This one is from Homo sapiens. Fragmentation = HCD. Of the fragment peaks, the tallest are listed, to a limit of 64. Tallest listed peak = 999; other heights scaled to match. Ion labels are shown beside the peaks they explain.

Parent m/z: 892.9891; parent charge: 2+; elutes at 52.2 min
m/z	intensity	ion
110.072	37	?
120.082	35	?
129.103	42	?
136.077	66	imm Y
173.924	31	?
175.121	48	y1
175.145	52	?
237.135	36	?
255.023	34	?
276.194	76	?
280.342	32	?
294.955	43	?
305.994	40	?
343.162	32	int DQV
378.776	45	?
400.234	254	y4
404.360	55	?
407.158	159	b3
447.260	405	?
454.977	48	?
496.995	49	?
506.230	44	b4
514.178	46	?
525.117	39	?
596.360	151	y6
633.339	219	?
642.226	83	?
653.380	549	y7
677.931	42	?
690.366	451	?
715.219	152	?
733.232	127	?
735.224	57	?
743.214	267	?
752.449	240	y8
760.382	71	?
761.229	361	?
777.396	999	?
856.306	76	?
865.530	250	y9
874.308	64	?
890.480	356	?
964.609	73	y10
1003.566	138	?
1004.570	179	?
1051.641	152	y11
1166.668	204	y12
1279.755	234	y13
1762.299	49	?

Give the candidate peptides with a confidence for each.
YDQVLDSVLVGPVPAGR
Assignment confidence: 0.99

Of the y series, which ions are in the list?
y1, y4, y6, y7, y8, y9, y10, y11, y12 and y13.

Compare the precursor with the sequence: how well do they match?
Error +9.4 ppm vs. calculated m/z 892.9807.

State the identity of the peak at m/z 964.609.
The peak at m/z 964.609 is assigned to y10, which represents the last 10 residues (VLVGPVPAGR), charge 1+.

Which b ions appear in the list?
b3 and b4.